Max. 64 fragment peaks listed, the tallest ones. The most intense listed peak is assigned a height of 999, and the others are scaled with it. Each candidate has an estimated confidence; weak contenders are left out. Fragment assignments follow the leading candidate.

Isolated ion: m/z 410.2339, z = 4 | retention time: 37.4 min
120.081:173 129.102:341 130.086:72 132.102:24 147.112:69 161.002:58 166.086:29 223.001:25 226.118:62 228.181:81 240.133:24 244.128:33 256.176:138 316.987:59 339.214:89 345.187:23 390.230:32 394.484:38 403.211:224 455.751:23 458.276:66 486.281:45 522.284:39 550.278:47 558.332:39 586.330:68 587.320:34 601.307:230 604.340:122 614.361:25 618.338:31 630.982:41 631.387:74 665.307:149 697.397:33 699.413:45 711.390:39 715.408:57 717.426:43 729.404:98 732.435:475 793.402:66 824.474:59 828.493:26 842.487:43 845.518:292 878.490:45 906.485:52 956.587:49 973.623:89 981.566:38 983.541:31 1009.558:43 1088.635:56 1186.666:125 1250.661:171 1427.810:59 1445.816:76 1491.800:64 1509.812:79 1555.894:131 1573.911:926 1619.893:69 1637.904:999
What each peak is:
- 147.112: y1
- 631.387: y5
- 732.435: y6
- 845.518: y7
- 1088.635: y9
- 256.176: b2
- 403.211: b3
- 550.278: b4
- 665.307: b5
- 793.402: b6
- 906.485: b7
- 1250.661: b10
- 1491.800: b12
- 129.102: y1-H2O
- 130.086: y1-NH3
- 614.361: y5-NH3
- 715.408: y6-NH3
- 828.493: y7-NH3
- 956.587: y8-NH3
- 120.081: b2-NH3^2
- 339.214: b3-CH4SO
- 486.281: b4-CH4SO
- 601.307: b5-CH4SO
- 729.404: b6-CH4SO
- 842.487: b7-CH4SO
- 1186.666: b10-CH4SO
- 1427.810: b12-CH4SO
- 228.181: a2
- 522.284: a4
- 878.490: a7
- 1637.904: parent
- 345.187: TSR internal
Ranked matches: {"RVM[Oxidation]FDKITSRIQK": "99%"}
Elemental formula: C71H124N22O20S
Calculated mass: 1636.9083 Da
Explained intensity: 64%
Cleavages seen: 9 of 12
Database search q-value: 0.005
Precursor neutral mass: 1636.906 Da

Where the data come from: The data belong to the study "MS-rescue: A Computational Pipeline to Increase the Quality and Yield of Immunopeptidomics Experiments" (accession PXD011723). Sample source (organism): Homo sapiens. The peptides went into the measurement without being digested by a protease. The mass spectrometer used for acquisition was Orbitrap Fusion Lumos.